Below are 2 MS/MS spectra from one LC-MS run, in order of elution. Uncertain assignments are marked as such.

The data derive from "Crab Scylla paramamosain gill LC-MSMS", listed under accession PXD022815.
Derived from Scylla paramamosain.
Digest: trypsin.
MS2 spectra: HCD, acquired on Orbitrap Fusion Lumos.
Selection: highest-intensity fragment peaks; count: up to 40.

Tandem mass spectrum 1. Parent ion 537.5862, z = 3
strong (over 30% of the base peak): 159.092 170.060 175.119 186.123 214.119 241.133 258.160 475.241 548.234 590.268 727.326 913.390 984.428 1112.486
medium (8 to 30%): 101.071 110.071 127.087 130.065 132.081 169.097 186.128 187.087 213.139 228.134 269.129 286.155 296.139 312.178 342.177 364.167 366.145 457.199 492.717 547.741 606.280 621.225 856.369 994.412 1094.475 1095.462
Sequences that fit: {"WVNVQAGEHDYHR": "99%"}
Order taken from the database: W1-V2
Identified fragments:
y1+ 175.119
y2+ 312.178
y3+ 475.241
y4+ 590.268
y5+ 727.326
y5++ 364.167
y6+ 856.369
y7+ 913.390
y7++ 457.199
y8+ 984.428
y8++ 492.717
y9+ 1112.486
y10++ 606.280
b2+ 286.155
y9-H2O+ 1094.475
y9-NH3+ 1095.462
y9-H2O++ 547.741
y9-NH3++ 548.234
a2+ 258.160
VN-CO internal 186.123
VN internal 214.119
VQ internal 228.134
NVQ internal 342.177
imm Q 101.071
imm H 110.071
imm W 159.092

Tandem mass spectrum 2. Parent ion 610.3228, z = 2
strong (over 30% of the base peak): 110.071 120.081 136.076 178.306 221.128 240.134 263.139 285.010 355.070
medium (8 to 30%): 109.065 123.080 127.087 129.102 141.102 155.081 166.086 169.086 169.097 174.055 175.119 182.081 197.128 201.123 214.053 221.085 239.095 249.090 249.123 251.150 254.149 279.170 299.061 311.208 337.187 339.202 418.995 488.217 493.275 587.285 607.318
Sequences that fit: {"TM(+15.99)PAAVPGVTFL": "65%", "other": "35%"}
Identified fragments:
y2+ 279.170
b2+ 249.090
b5+ 488.217
b6+ 587.285
imm F 120.081